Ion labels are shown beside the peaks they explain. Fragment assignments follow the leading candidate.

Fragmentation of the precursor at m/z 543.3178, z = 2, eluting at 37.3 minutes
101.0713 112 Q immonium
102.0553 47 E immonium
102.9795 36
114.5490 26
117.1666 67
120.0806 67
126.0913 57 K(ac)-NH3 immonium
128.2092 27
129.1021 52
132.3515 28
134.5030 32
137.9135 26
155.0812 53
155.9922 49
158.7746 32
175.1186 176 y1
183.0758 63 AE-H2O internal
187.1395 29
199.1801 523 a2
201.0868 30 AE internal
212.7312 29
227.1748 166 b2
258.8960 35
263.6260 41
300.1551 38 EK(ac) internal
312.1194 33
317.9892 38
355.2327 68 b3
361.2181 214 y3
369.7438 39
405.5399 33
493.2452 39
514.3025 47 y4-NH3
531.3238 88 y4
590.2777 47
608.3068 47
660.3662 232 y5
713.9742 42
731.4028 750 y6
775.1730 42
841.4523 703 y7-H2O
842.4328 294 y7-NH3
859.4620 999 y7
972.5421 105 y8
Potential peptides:
  LLQAEK(ac)SVR: near certain, 99%
Theoretical neutral mass: 1084.6241 Da
Mass error: -2.8 ppm
Share of listed intensity explained: 83%
Protein's organism: Mus musculus
Precursor neutral mass: 1084.621 Da
Stretches of unproven order: S7-V8

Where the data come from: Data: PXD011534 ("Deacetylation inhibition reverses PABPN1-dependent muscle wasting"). Sampled organism(s): Mus musculus. Sample details: genotype: PABPN1 knockdown (shRNA); extract: acetyl-lysine peptide enrichment. Cleaved with trypsin. The instrument used was Q Exactive.